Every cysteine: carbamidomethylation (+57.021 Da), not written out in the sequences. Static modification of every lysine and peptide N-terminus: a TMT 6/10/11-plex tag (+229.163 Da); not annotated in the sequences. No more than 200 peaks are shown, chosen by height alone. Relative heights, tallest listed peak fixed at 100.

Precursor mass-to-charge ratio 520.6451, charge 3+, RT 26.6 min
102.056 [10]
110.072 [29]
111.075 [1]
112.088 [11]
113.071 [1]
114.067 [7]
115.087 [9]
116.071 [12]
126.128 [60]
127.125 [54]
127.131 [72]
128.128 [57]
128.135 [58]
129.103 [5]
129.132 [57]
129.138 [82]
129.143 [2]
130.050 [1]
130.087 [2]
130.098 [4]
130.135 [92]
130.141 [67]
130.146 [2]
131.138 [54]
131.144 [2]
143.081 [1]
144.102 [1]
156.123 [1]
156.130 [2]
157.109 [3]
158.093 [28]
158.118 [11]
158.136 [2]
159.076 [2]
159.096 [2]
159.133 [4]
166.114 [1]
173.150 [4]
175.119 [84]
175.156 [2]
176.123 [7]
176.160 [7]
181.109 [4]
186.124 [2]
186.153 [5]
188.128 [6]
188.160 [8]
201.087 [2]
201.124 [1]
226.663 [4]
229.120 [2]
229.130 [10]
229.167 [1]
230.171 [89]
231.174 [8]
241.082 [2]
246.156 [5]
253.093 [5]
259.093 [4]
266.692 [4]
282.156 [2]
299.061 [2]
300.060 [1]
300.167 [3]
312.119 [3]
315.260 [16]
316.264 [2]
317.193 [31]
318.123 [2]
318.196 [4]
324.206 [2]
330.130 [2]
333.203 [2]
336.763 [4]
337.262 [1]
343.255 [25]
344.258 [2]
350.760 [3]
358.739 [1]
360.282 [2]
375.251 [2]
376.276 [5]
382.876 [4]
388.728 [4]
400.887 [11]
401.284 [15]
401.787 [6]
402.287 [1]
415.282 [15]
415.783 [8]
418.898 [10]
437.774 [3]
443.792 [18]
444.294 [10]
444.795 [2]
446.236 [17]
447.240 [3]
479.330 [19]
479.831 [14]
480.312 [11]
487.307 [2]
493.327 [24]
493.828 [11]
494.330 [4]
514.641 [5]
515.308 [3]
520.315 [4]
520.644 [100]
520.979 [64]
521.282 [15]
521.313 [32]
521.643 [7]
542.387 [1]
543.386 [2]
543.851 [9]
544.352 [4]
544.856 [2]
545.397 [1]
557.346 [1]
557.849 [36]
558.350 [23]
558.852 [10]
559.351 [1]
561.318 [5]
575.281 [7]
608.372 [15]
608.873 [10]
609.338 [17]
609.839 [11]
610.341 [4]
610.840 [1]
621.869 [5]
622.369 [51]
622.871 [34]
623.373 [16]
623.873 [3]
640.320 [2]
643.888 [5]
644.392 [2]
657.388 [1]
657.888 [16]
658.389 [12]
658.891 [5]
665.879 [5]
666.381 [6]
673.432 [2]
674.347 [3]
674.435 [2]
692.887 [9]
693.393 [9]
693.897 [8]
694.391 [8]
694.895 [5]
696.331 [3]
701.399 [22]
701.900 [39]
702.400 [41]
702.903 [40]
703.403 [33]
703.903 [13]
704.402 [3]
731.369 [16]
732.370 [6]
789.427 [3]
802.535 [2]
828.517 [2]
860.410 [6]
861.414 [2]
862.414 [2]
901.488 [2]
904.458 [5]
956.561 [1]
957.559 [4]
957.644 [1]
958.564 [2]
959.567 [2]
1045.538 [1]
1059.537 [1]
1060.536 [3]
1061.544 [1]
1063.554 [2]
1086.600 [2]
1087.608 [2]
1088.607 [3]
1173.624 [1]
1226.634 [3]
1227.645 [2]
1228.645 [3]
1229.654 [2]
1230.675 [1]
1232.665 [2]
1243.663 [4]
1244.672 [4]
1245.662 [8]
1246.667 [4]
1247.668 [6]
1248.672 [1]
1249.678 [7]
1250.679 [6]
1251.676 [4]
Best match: IKEGVEEAAR, probability 99%
PTMs: only the fixed ones | Molecular formula: C62[13C]8H120N16[15N]2O21 | Calculated monoisotopic mass: 1558.9085 Da | Error: +3.2 ppm | Bonds covered: 9 of 9 | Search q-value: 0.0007 | Neutral mass: 1558.913 Da
Peak labels:
520.644 parent^3
130.135 tag reporter
230.171 tag ion
175.119 y1
129.138 tag reporter
127.131 tag reporter
130.141 tag reporter
520.979 parent^3 13C
126.128 tag reporter
128.135 tag reporter
128.128 tag reporter
129.132 tag reporter
127.125 tag reporter
131.138 tag reporter
622.369 b7^2
557.849 b6^2
622.871 b7^2 13C
521.313 parent^3 13C2
317.193 y3
158.093 y1-17
343.255 b1
493.327 b5^2
558.350 b6^2 13C
443.792 b4^2
446.236 y4
609.338 y9^2
657.888 b8^2
731.369 y7
315.260 a1
623.373 b7^2 13C2
415.282 b3^2
658.389 b8^2 13C
609.839 y9^2 13C
112.088 Imm-R-17
493.828 b5^2 13C
558.852 b6^2 13C2
102.056 Imm-E
229.130 y2-17
444.294 b4^2 13C
115.087 internal AA-28
231.174 tag ion 13C
415.783 b3^2 13C
521.643 parent^3 13C3
575.281 y5
176.123 y1 13C
732.370 y7 13C
860.410 y8
246.156 y2
514.641 parent-18^3
658.891 b8^2 13C2
610.341 y9^2 13C2
494.330 b5^2 13C2
318.196 y3 13C
259.093 internal EE
300.167 y3-17
157.109 y1-18
447.240 y4 13C
674.347 y6
623.873 b7^2 13C3
350.760 b2^2
312.119 internal EEA-18
229.120 internal VE
316.264 a1 13C
131.144 tag reporter
130.146 tag reporter
862.414 y8 13C2
861.414 y8 13C
241.082 internal EE-18
330.130 internal EEA
201.087 internal EA
344.258 b1 13C
129.143 tag reporter
444.795 b4^2 13C2
487.307 internal KE
143.081 internal AA
201.124 internal VE-28
610.840 y9^2 13C3
559.351 b6^2 13C3

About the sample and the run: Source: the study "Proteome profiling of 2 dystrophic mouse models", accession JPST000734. Material from Mus musculus was analysed. The sample: strain: C57BL/6 background; material: tibialis anterior muscle; health: mixed: healthy and Duchenne muscular dystrophy models; time: 80 weeks of age; multiplexed genotypes: wild type, mdx, mdx52 (3 mice each); fraction: IEF fraction 67. The peptides come from proteins digested with trypsin. Instrument and fragmentation method: Q Exactive, HCD.